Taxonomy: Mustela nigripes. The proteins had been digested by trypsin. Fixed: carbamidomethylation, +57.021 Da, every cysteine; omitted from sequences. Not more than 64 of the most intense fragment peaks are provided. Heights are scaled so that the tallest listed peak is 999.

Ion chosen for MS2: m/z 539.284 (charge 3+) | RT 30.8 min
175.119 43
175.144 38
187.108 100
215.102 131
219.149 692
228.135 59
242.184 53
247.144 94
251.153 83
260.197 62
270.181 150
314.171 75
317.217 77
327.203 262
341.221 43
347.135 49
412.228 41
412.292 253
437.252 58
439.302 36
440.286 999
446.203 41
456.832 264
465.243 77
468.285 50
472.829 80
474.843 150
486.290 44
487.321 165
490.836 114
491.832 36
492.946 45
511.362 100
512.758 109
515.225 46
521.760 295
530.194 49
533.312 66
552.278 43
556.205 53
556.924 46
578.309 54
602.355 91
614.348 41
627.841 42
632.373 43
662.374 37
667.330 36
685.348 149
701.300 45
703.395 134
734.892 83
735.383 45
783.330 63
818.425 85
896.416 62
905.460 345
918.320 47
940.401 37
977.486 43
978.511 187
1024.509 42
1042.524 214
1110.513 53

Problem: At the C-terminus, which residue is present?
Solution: K, that is, lysine.

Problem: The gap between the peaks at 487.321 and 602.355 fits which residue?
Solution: The residue matching the gap of 115.034 is asparagine (N) with deamidation, residue mass 115.027.

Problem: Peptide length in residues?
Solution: Peptide length = 15 residues.

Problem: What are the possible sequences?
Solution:
1. FVDVIHSDTN(deam)GLGIK	99%

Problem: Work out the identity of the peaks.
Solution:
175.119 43 unknown
175.144 38 unknown
187.108 100 unknown
215.102 131 unknown
219.149 692 a2
228.135 59 internal GLG
242.184 53 y2-H2O
247.144 94 b2
251.153 83 unknown
260.197 62 y2
270.181 150 unknown
314.171 75 internal VDV
317.217 77 y3
327.203 262 unknown
341.221 43 internal GLGI
347.135 49 unknown
412.228 41 unknown
412.292 253 y4-H2O
437.252 58 internal VIHS
439.302 36 unknown
440.286 999 unknown
446.203 41 unknown
456.832 264 unknown
465.243 77 internal DVIH
468.285 50 unknown
472.829 80 unknown
474.843 150 unknown
486.290 44 unknown
487.321 165 y5
490.836 114 unknown
491.832 36 unknown
492.946 45 unknown
511.362 100 unknown
512.758 109 y10-H2O++
515.225 46 unknown
521.760 295 y10++
530.194 49 unknown
533.312 66 unknown
552.278 43 unknown
556.205 53 unknown
556.924 46 unknown
578.309 54 y11++
602.355 91 y6
614.348 41 unknown
627.841 42 y12++
632.373 43 unknown
662.374 37 unknown
667.330 36 unknown
685.348 149 y13++
701.300 45 unknown
703.395 134 y7
734.892 83 y14++
735.383 45 unknown
783.330 63 unknown
818.425 85 y8
896.416 62 unknown
905.460 345 y9
918.320 47 unknown
940.401 37 unknown
977.486 43 unknown
978.511 187 unknown
1024.509 42 y10-H2O
1042.524 214 y10
1110.513 53 unknown

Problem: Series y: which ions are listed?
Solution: y2, y3, y5, y6, y7, y8, y9, y10, y11, y12, y13 and y14.